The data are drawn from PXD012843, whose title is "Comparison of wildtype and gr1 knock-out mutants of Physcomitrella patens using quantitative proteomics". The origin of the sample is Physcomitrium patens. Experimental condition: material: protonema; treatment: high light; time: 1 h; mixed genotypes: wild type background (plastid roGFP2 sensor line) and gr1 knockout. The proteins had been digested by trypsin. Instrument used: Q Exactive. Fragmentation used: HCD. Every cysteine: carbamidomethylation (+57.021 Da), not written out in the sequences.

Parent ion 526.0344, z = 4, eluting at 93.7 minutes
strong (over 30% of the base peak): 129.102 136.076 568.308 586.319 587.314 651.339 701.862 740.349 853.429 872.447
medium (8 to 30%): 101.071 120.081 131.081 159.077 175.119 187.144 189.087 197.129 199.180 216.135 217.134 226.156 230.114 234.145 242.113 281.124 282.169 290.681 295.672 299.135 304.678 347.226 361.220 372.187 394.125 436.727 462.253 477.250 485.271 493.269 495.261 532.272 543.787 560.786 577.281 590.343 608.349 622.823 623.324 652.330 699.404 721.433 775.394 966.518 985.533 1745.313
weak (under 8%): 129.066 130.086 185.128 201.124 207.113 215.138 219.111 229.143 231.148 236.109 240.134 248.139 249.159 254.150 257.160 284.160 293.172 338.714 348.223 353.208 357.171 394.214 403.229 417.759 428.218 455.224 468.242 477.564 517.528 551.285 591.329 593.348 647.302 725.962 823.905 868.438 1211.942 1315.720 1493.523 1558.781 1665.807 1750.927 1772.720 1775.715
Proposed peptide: KQDITITGASTLPKDEVER (confident, 99%)
PTMs: none
Precursor mass error: +1.1 ppm
Intensity explained: 39%
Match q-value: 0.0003
Order taken from the database: K1-Q2, V17-E18
Annotated peaks:
immonium Q 101.071
b2-H2O++ 120.081
y1+ 175.119
internal TGA 230.114
b2-NH3+ 240.134
b2+ 257.160
b3+ 372.187
y3+ 403.229
y7-NH3++ 428.218
y7++ 436.727
y13+++ 468.242
b4+ 485.271
y8++ 493.269
y4+ 532.272
y9++ 543.787
b5-H2O+ 568.308
b5+ 586.319
y10++ 587.314
y11++ 622.823
y5+ 647.302
y12++ 651.339
b6+ 699.404
y13++ 701.862
y6+ 775.394
y7+ 872.447
y8+ 985.533
Another precursor seems to contribute: KQHTLIIYDDLSK/3 at m/z 525.29, with y2+ 234.145, y3+ 347.226, y4+ 462.253, y5+ 577.281, b5+ 608.349, b6+ 721.433, y6+ 740.349, y7+ 853.429, y8+ 966.518